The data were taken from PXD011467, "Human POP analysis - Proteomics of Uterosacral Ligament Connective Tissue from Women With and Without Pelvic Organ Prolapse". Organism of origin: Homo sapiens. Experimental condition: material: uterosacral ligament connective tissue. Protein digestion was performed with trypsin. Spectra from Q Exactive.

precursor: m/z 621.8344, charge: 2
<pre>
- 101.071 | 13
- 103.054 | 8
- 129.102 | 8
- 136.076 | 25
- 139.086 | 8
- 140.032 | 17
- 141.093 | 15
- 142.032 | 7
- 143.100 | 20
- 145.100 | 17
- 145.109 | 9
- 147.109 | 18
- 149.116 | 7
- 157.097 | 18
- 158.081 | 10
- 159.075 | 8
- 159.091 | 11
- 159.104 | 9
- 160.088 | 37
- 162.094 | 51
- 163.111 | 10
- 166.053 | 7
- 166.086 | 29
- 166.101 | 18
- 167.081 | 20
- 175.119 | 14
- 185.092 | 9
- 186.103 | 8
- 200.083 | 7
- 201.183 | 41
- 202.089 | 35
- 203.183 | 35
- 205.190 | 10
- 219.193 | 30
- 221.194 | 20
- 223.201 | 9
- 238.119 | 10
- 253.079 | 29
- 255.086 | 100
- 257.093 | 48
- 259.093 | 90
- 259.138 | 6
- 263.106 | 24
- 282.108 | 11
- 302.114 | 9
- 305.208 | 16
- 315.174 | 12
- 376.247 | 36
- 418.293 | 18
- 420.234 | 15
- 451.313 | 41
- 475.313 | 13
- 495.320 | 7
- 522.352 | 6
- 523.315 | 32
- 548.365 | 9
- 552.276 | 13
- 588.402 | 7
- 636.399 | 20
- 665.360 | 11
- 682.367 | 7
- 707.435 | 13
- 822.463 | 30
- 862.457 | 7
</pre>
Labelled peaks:
y1+	166.09
whole tag	305.21
b1+	376.25
a2+	495.32
b2+	523.32
b3+	636.40
b4+	707.44
b5+	822.46
Best candidate: (itraq8)-AFLADPSAF
Confidence: 0.75
Other contenders: something else, probability 0.25
Neutral mass: 1241.654 Da